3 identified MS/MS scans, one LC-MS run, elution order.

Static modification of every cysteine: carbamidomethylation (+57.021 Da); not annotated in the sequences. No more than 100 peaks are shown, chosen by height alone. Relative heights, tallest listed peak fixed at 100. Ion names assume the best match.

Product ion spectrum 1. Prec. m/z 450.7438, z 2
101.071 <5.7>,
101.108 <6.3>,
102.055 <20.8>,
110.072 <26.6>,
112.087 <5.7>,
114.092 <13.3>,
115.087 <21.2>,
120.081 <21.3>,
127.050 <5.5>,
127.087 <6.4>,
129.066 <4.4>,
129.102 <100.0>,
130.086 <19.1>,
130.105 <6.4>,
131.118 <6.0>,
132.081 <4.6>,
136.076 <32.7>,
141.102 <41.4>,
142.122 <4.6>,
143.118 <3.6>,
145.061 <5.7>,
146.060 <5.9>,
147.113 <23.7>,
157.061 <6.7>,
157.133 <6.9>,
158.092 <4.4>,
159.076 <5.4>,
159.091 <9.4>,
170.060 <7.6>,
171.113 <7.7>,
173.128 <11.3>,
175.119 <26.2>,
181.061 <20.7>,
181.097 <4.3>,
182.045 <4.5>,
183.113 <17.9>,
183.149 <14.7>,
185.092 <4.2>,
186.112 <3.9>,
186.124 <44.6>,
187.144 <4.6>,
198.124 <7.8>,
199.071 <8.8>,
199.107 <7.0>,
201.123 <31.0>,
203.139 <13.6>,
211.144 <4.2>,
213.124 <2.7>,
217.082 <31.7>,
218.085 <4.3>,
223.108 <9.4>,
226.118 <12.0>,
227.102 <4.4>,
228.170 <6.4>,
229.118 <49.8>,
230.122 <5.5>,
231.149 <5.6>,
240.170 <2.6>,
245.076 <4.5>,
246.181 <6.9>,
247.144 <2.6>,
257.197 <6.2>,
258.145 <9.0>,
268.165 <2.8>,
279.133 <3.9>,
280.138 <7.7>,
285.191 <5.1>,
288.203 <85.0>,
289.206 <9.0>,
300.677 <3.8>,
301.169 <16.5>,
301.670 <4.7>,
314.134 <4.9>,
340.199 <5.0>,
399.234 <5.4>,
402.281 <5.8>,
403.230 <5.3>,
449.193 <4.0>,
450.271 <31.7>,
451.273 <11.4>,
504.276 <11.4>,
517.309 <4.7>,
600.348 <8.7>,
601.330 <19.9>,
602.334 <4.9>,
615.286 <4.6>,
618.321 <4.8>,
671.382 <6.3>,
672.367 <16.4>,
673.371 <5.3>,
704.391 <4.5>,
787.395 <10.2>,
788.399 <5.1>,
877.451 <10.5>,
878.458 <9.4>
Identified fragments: y2 288.203; b2 229.118; a2 201.123; y1 175.119; y5 601.330; y5^2+ 301.169; y6 672.367; y4 504.276; y7 787.395; y2 13C 289.206; immonium R-NH3 112.087; b2 13C 230.122; y3 403.230; y6 13C 673.371; y7 13C 788.399; int PTN[+0.9840] 314.134; y5 13C 602.334; y5^2+ 13C 301.670; y1-NH3 158.092
Suggested sequence: LDAPTN[+0.9840]LR 99%

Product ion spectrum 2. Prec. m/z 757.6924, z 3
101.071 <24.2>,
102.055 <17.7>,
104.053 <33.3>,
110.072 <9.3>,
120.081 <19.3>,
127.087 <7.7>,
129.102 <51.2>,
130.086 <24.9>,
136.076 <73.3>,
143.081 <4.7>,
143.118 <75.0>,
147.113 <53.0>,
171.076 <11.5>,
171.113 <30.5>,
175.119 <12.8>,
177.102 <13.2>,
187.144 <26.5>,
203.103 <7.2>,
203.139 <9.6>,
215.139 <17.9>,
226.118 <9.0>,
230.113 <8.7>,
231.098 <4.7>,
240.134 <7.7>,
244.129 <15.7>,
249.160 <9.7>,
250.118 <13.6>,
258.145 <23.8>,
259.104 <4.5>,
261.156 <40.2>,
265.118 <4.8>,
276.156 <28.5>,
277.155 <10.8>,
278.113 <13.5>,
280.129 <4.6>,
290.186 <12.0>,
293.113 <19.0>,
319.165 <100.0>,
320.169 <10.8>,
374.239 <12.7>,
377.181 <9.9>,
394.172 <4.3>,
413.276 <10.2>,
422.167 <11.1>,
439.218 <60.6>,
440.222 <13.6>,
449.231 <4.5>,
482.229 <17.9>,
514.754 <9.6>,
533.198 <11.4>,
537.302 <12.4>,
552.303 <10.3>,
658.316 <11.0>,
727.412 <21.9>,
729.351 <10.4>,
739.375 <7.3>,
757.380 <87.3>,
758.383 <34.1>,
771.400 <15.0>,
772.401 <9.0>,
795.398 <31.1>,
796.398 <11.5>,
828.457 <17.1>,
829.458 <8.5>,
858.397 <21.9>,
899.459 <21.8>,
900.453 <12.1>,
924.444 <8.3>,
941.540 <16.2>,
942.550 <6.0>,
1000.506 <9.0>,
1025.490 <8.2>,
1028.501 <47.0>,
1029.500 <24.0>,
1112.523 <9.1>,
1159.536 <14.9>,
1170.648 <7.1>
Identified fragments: a2 143.118; immonium Y 136.076; y1 147.113; y1-H2O 129.102; b9 1028.501; y2 261.156; immonium M 104.053; y7 795.398; b2 171.113; y1-NH3 130.086; immonium Q 101.071; b9 13C 1029.500; b3 258.145; b8 899.459; immonium E 102.055; y2-NH3 244.129; b7 771.400; b10 1159.536; int NY-CO 250.118; int NY 278.113; y3 374.239; y4 537.302; y7 13C 796.398; int GSNY 422.167; b6 658.316; int YI 277.155; int YI-CO 249.160; b9^2+ 514.754; y10 1112.523; a9 1000.506; b7 13C 772.401; y8 924.444; y9 1025.490; b3-H2O 240.134; int TQ[+0.9840]-CO 203.103; int TQ[+0.9840] 231.098; int GSN 259.104
Suggested sequence: AVSDRELQEMSTQ[+0.9840]GSNYINK 95% / AVSDRELQEMSTQGSN[+0.9840]YINK 5%

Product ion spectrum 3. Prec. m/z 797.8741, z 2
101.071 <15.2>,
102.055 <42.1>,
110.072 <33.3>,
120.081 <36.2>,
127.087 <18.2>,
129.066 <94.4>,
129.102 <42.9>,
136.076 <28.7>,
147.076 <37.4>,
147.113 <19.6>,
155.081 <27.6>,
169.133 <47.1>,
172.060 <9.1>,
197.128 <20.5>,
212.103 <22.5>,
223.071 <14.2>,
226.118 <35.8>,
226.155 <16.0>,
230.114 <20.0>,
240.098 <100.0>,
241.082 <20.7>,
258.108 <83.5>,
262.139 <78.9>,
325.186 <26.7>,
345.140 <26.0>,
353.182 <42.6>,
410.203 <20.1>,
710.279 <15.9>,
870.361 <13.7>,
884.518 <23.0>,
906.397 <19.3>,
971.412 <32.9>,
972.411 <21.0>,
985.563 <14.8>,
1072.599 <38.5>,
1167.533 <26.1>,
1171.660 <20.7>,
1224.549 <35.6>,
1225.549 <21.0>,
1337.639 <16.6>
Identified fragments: b2-H2O 240.098; b2 258.108; y2 262.139; int PV-CO 169.133; y1-H2O 129.102; b3-H2O 353.182; a1 102.055; immonium F 120.081; y10 1224.549; y7 971.412; int GP 155.081; y9 1167.533; int TQD 345.140; y10 13C 1225.549; y7 13C 972.411; b2-NH3 241.082; int PV 197.128; b4-H2O 410.203; a2 230.114; y1 147.113; int GP-CO 127.087; y11 1337.639; immonium Q 101.071; y6 870.361
Suggested sequence: EQLGPVTQDFW[+31.9898]DK 85%

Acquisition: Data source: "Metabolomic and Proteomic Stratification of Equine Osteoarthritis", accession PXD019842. Organism: Equus caballus. Sample details: material: synovial fluid; extract: ProteoMiner depleted. Proteolysis: trypsin. Recorded on Q Exactive.